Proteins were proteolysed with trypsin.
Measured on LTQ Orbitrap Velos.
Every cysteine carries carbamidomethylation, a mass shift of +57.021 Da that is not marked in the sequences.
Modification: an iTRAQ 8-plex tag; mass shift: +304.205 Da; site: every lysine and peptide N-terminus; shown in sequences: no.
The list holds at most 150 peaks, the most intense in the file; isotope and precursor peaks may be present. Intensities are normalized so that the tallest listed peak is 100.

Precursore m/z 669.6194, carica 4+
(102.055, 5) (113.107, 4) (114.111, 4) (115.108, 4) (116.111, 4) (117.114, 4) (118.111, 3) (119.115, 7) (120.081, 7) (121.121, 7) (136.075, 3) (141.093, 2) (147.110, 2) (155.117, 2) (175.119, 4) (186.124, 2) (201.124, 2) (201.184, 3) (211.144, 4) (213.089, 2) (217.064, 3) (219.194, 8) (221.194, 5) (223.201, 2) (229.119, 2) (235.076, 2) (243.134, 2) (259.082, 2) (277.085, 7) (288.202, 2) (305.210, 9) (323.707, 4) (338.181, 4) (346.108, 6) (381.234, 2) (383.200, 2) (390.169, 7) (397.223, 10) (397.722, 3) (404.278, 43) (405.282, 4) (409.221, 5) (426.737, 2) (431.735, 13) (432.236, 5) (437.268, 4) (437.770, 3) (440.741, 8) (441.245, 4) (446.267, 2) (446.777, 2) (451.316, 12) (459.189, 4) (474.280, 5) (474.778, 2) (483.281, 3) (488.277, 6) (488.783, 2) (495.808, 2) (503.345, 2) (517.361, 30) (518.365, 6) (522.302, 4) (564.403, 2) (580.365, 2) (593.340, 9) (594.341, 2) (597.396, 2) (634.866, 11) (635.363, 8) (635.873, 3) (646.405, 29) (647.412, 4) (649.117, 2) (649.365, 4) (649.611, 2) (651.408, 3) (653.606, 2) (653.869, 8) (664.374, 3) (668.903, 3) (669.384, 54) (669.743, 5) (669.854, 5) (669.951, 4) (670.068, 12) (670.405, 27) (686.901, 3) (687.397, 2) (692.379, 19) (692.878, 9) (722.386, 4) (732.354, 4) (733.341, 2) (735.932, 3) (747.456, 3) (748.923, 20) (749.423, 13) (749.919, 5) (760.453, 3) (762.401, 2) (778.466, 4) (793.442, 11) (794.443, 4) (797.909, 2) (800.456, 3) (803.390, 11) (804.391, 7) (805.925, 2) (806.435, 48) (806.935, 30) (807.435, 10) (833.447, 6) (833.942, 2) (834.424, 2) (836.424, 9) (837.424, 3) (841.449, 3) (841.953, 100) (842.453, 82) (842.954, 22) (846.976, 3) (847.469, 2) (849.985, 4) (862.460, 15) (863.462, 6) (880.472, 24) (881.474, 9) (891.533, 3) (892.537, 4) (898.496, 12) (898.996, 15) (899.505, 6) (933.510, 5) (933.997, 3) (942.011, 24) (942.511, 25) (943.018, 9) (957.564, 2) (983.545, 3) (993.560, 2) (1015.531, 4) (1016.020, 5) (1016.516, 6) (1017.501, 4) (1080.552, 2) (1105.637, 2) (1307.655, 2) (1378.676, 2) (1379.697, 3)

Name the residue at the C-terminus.
R (arginine).

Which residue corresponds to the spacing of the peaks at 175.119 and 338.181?
Observed difference: 163.062. Matching residue: tyrosine (Y). Residue mass: 163.063.

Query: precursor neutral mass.
With 1.00728 as the proton mass, (m/z − 1.00728) × 4 = 2674.448 Da.

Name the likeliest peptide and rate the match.
VIEM(+15.99)SLADLN(+0.98)KNEALAYR - 0.99

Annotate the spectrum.
102.06 immonium E, 113.11 reporter ion, 114.11 reporter ion, 115.11 reporter ion, 116.11 reporter ion, 117.11 reporter ion, 118.11 reporter ion, 119.12 reporter ion, 121.12 reporter ion, 136.08 immonium Y, 175.12 y1, 201.12 int. SL, 217.06 int. M(+15.99)S-H2O, 229.12 int. DL, 235.08 int. M(+15.99)S, 243.13 int. IE, 277.09 int. EM(+15.99), 305.21 whole tag, 338.18 y2, 390.17 int. IEM(+15.99), 404.28 b1, 405.28 b1 M+1, 409.22 y3, 517.36 b2, 518.37 b2 M+1, 522.30 y4, 593.34 y5, 594.34 y5 M+1, 634.87 y8++, 635.36 y8++ M+1, 646.41 b3, 647.41 b3 M+1, 692.38 y9++, 692.88 y9++ M+1, 722.39 y6, 748.92 y10++, 749.42 y10++ M+1, 749.92 y10++ M+2, 793.44 b4, 794.44 b4 M+1, 806.44 y11++, 806.94 y11++ M+1, 807.44 y11++ M+2, 833.45 y12-NH3++, 833.94 y12-NH3++ M+1, 836.42 y7, 837.42 y7 M+1, 841.95 y12++, 842.45 y12++ M+1, 842.95 y12++ M+2, 862.46 b5-H2O, 863.46 b5-H2O M+1, 880.47 b5, 881.47 b5 M+1, 898.50 y13++, 899.00 y13++ M+1, 899.51 y13++ M+2, 942.01 y14++, 942.51 y14++ M+1, 943.02 y14++ M+2, 993.56 b6, 1015.53 y15++

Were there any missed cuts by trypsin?
missed=1; after K11.

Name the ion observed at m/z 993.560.
The signal at m/z 993.560 is annotated b6: the first 6 residues (VIEMSL), charge 1+.